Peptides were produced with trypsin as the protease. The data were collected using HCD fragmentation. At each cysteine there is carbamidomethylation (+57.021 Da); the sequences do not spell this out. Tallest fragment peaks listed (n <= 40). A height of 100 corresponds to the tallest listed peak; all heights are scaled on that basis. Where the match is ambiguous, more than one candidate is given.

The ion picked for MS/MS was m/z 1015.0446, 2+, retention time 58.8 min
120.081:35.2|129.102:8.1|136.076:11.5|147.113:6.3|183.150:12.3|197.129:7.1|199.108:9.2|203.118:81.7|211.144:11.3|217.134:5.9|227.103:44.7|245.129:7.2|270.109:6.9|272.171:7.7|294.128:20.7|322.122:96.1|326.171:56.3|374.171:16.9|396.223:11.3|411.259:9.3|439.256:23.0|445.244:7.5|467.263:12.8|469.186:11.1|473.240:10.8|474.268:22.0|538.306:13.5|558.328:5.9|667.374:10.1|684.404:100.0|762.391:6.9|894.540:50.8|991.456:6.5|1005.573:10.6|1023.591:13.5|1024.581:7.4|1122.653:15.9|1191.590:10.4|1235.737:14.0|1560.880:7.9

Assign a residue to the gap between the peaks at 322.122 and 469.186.
The match is phenylalanine (F): gap 147.064, residue mass 147.068.

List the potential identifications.
(carb)-FMFPEVIVEPIPIGQAAK (prob. 99%)

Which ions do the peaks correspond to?
- y1+, 147.113
- y5+, 474.268
- y7+, 684.404
- y9+, 894.540
- y10+, 1023.591
- y11+, 1122.653
- y12+, 1235.737
- b2+, 322.122
- b3+, 469.186
- y1-H2O+, 129.102
- y7-NH3+, 667.374
- y9-NH3++, 439.256
- y10-H2O+, 1005.573
- a2+, 294.128
- PI-CO internal, 183.150
- PE-CO internal, 199.108
- PI internal, 211.144
- FP-CO internal, 217.134
- PE internal, 227.103
- FP internal, 245.129
- PEV internal, 326.171
- FPE internal, 374.171
- PIGQ internal, 396.223
- PIGQA internal, 467.263
- FPEV internal, 473.240
- imm(F), 120.081

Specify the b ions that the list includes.
b2 and b3.

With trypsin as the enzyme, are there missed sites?
No missed sites.